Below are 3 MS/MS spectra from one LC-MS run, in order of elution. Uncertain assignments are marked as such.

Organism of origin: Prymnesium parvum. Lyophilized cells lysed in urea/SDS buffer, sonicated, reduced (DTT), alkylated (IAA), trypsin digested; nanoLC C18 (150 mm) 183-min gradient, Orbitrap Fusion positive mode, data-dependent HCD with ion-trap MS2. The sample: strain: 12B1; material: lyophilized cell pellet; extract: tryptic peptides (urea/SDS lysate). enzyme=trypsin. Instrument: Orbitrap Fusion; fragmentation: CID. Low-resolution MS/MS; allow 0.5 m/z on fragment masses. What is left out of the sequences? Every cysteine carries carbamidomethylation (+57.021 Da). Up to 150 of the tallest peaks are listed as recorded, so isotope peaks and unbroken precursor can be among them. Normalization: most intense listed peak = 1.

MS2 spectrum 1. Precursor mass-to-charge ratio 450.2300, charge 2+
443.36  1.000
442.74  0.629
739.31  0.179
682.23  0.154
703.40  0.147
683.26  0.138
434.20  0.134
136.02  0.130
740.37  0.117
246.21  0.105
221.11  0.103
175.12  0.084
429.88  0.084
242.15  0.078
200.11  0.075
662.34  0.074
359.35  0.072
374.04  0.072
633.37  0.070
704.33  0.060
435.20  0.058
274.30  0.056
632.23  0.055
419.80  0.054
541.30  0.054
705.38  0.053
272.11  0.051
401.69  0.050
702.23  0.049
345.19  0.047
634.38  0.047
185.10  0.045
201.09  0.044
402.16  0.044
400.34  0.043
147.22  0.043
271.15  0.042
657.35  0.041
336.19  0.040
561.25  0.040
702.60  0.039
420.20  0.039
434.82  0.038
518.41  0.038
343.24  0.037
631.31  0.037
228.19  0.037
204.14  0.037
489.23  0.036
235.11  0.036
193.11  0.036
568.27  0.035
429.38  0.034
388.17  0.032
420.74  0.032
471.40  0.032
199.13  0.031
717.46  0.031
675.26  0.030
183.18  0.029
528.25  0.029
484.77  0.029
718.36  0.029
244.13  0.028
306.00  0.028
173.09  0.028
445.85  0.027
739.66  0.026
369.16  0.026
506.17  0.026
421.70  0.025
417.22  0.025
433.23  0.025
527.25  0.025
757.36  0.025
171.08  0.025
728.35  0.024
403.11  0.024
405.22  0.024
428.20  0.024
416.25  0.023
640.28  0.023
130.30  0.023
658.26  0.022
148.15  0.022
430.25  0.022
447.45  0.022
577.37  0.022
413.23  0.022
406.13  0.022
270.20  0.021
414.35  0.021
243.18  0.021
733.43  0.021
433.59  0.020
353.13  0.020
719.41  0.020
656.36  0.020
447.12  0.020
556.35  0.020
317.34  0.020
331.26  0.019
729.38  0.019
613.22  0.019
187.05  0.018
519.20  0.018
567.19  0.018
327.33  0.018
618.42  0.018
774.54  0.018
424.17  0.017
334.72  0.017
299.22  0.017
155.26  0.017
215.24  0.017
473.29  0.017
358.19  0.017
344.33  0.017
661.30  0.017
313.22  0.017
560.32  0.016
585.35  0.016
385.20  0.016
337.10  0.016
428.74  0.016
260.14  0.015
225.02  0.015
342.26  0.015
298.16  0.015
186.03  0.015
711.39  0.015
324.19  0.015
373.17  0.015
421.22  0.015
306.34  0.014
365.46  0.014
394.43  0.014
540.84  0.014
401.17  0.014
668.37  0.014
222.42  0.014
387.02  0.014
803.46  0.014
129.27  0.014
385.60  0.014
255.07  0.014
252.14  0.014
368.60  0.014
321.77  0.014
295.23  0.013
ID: VPADEAAAR 70%; or none of these 30%
Fragment matches: 703.40 [y7+]; 246.21 [y2+]; 175.12 [y1+]; 704.33 [y7+ iso1]

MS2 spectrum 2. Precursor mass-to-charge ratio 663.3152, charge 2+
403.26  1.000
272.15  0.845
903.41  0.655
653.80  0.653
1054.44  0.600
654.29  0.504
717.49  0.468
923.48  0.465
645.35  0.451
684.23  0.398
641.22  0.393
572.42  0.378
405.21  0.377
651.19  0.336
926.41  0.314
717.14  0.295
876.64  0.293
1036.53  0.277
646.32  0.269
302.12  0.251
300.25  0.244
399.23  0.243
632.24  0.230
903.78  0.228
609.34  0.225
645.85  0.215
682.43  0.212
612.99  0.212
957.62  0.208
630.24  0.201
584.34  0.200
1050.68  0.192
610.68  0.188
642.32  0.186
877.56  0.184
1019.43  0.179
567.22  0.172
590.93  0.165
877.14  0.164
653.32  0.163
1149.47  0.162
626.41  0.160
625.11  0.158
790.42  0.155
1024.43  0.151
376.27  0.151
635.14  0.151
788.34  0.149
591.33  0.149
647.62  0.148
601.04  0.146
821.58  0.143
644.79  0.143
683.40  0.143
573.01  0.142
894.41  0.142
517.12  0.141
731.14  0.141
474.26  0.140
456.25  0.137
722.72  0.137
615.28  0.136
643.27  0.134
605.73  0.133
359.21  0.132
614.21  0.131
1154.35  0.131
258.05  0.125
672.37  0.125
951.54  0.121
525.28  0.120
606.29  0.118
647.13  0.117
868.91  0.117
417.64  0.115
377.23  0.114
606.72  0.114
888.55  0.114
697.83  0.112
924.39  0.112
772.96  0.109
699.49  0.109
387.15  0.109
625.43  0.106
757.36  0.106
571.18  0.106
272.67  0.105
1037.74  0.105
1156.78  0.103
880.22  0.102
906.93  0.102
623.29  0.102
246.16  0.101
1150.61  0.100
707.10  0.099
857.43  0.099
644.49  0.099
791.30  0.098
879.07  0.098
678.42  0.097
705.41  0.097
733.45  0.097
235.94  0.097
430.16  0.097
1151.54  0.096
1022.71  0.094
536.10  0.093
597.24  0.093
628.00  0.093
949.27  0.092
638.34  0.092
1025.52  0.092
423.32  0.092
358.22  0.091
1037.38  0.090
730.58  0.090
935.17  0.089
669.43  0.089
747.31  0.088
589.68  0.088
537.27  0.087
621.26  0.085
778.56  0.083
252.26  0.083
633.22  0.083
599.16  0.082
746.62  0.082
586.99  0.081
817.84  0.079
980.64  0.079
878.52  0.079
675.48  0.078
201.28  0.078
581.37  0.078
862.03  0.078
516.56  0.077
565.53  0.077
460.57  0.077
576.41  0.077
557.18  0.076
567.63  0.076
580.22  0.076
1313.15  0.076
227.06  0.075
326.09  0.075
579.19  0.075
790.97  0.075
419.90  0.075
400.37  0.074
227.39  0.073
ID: SSTFWSNLMPR 90%
Error: -5.7 ppm | Bonds covered: 7 of 10 | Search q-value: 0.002 | Protein's organism: Prymnesium parvum
Fragment matches: 403.26 [y3+]; 272.15 [y2+]; 903.41 [y7+]; 1054.44 [b9+]; 654.29 [precursor-H2O++]; 717.49 [y6+]; 923.48 [b8+]; 405.21 [b4-H2O+]; 1036.53 [b9-H2O+]; 609.34 [b5+]; 630.24 [y5+]; 1050.68 [y8+]; 591.33 [b5-H2O+]; 258.05 [b3-H2O+]; 924.39 [b8+ iso1]; 678.42 [b6-H2O+]; 423.32 [b4+]; 1037.38 [b9-H2O+ iso1]; 581.37 [a5+]; 576.41 [y9++]

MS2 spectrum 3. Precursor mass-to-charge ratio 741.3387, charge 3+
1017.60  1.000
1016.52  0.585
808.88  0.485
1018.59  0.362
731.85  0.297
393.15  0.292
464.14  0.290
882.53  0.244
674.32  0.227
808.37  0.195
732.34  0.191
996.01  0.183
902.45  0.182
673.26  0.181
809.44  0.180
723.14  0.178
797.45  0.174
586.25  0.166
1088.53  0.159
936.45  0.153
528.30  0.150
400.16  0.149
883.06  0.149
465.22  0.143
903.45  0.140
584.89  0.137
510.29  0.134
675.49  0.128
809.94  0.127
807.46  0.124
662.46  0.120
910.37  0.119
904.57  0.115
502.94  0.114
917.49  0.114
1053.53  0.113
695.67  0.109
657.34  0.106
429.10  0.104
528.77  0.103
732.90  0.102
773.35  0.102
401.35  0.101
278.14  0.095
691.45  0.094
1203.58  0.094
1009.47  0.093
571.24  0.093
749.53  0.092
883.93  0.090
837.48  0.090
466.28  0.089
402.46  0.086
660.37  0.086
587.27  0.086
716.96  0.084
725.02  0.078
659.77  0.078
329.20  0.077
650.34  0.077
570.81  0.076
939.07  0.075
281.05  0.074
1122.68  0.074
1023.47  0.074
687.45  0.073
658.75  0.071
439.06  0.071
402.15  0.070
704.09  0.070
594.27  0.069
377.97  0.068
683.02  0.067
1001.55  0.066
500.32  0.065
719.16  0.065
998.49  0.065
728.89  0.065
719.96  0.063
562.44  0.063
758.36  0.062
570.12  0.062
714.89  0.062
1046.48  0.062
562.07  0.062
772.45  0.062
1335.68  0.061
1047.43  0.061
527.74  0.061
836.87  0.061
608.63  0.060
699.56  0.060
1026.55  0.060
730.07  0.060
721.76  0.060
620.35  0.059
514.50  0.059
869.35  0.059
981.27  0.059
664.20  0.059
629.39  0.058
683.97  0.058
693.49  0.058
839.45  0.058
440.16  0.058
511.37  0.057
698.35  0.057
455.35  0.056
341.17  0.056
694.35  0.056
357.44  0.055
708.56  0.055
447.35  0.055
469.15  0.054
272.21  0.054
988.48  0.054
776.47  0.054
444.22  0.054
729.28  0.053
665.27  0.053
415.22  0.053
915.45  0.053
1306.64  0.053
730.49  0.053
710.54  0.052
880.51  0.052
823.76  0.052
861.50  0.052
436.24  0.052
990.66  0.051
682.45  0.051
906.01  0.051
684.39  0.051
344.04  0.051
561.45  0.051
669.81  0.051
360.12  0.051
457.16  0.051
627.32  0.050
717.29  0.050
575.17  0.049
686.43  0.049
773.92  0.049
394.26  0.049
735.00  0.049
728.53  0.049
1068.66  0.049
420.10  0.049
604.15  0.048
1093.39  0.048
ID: no confident match